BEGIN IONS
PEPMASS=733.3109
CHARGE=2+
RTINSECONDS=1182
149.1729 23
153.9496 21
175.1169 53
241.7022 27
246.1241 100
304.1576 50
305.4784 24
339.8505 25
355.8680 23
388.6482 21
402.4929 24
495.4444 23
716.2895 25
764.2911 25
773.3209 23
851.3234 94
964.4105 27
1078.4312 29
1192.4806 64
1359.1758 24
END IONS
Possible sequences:
1) C(cam)LNNLSC(cam)ANDER (firm)
PTMs: carbamidomethylation on C1 and carbamidomethylation on C7
Chemical formula: C55H92N20O23S2
Calculated monoisotopic mass: 1464.6086 Da
Precursor mass error: -0.9 ppm
Bonds covered: 6 of 11
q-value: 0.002
Taxon: Caenorhabditis elegans
Precursor neutral mass: 1464.607 Da
Peaks accounted for: y1 (175.1169), y2 (304.1576), y6 (764.2911), y7 (851.3234), y8 (964.4105), y10 (1192.4806), a2 (246.1241)

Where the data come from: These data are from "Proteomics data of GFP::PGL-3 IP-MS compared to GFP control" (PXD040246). Species of origin: Caenorhabditis elegans. Experimental condition: material: embryos; treatment: heat stress (26 °C); extract: GFP-Trap immunoprecipitation. The peptides result from digestion with trypsin. Spectra from Orbitrap Exploris 480, fragmentation method HCD.